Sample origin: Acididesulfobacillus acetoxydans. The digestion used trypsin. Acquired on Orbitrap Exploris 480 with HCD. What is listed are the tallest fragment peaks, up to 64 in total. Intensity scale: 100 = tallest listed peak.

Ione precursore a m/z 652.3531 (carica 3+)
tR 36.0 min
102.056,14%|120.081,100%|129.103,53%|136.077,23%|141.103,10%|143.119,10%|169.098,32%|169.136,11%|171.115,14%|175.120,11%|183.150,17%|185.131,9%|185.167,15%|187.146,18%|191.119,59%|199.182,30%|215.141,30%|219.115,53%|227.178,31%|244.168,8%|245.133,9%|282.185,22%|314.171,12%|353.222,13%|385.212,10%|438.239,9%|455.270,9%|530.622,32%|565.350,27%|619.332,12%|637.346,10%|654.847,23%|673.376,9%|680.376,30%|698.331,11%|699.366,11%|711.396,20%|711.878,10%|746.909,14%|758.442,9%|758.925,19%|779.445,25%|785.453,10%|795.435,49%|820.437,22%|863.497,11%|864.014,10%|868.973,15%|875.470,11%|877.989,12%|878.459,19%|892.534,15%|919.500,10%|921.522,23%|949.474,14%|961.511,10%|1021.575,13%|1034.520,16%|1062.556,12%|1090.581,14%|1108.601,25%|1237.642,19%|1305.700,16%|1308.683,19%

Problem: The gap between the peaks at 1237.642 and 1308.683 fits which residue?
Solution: The spacing comes out at 71.041. That corresponds to alanine (A), residue mass 71.037.

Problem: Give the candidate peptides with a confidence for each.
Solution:
1. AFFPALAESELVDYKVR 0.99

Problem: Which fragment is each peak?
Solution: imm(E) (102.056), imm(F) (120.081), imm(Y) (136.077), int PA-28 (141.103), int PA (169.098), y_1 (175.120), int AL (185.131), a_2 (191.119), b_2 (219.115), int PAL (282.185), int LAE (314.171), int PALA (353.222), int ALAE (385.212), y_4 (565.350), y_10^2+ (619.332), y_11^2+ (654.847), y_5 (680.376), y_12^2+ (711.396), y_13^2+ (746.909), y_6 (779.445), y_14^2+ (795.435), y_15^2+ (868.973), y_7 (892.534), y_8 (1021.575), y_9 (1108.601), y_10 (1237.642), y_11 (1308.683)